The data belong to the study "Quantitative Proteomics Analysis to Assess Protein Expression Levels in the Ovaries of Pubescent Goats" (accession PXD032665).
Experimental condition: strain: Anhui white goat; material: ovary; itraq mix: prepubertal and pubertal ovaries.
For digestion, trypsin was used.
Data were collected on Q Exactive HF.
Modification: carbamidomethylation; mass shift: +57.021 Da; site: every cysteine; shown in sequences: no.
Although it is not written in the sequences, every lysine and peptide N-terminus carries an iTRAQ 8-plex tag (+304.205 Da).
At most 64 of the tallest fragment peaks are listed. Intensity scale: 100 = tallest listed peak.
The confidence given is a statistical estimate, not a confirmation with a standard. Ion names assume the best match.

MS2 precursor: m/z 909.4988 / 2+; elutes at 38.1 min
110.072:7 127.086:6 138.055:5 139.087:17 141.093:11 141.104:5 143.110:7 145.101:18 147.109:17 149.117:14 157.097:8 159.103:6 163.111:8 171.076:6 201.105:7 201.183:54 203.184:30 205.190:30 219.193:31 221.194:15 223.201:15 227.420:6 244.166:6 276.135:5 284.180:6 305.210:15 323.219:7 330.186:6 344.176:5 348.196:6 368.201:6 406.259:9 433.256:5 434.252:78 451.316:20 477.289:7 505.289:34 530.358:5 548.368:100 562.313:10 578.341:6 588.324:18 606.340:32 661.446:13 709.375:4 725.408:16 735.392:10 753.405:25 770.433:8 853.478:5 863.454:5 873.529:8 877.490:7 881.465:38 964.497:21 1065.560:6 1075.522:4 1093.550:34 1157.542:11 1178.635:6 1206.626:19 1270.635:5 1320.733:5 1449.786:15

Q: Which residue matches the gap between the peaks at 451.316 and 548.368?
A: Gap of 97.052 observed, consistent with residue mass 97.053 for proline (P).

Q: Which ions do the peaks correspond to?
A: internal FQ at 276.135 | intact tag at 305.210 | a1 at 406.259 | b1 at 434.252 | y1 at 451.316 | a2 at 477.289 | b2 at 505.289 | y2-H2O at 530.358 | y2 at 548.368 | a3 at 578.341 | b3-H2O at 588.324 | b3 at 606.340 | y3 at 661.446 | a4 at 725.408 | b4-H2O at 735.392 | b4 at 753.405 | b5-H2O at 863.454 | y5-CH4SO at 873.529 | b5 at 881.465 | b6-CH4SO at 964.497 | b7 at 1157.542 | b8-CH4SO at 1206.626 | b8 at 1270.635 | y9-CH4SO at 1320.733

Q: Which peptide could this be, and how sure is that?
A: EATFQM[Oxidation]ELPK (secure, 99%)

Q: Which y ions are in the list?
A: y1, y2 and y3.